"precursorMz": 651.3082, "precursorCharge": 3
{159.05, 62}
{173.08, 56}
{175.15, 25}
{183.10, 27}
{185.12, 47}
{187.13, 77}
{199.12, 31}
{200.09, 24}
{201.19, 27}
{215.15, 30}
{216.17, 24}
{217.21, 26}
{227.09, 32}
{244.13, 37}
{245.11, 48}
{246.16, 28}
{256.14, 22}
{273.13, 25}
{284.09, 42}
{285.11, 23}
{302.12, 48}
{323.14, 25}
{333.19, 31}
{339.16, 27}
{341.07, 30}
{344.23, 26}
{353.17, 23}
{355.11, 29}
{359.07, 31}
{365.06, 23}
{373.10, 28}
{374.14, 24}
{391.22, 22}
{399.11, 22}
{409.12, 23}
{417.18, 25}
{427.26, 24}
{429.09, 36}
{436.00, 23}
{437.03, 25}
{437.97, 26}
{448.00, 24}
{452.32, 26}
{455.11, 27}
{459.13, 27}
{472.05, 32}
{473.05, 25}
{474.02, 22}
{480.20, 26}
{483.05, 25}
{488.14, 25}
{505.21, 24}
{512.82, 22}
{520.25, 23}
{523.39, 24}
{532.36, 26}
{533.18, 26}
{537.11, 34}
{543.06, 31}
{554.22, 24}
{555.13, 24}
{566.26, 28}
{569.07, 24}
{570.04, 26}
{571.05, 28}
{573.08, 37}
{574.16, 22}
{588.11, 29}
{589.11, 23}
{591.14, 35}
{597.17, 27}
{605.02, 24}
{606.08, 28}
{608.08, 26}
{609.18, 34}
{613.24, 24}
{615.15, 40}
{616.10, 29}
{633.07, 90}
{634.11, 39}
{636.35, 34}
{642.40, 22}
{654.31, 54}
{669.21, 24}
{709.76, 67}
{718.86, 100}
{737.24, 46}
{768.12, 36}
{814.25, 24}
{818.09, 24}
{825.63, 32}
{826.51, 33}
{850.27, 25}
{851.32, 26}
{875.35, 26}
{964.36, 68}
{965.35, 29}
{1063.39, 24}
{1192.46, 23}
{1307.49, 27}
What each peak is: 333.19 = y3, 480.20 = y4, 609.18 = y5, 737.24 = y6, 850.27 = y7, 964.36 = y8, 483.05 = y8^2, 1063.39 = y9, 532.36 = y9^2, 1192.46 = y10, 597.17 = y10^2, 1307.49 = y11, 654.31 = y11^2, 718.86 = y12^2, 768.12 = y13^2, 825.63 = y14^2, 173.08 = b2, 302.12 = b3, 608.08 = b11^2, 965.35 = y8 13C
Candidate: DGEDVEDEVNIKEFSVK, near certain
Modified residues: none
Molecular formula: C83H130N20O34
Matched intensity: 24%
Backbone bonds with an ion: 13 of 16
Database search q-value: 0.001
Protein's organism: Plasmodium berghei
Observed mass: 1950.903 Da

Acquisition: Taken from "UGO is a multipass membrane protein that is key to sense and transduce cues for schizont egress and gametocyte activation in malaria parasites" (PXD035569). In terms of species, the sample is from Plasmodium berghei ANKA. Experimental condition: strain: ANKA; material: purified gametocytes; extract: co-immunoprecipitation, on-bead trypsin digest. Digestion of the proteins employed trypsin. The measurements were made on Orbitrap Fusion Lumos. Fragments were measured at unit resolution, so match them within 0.5 m/z.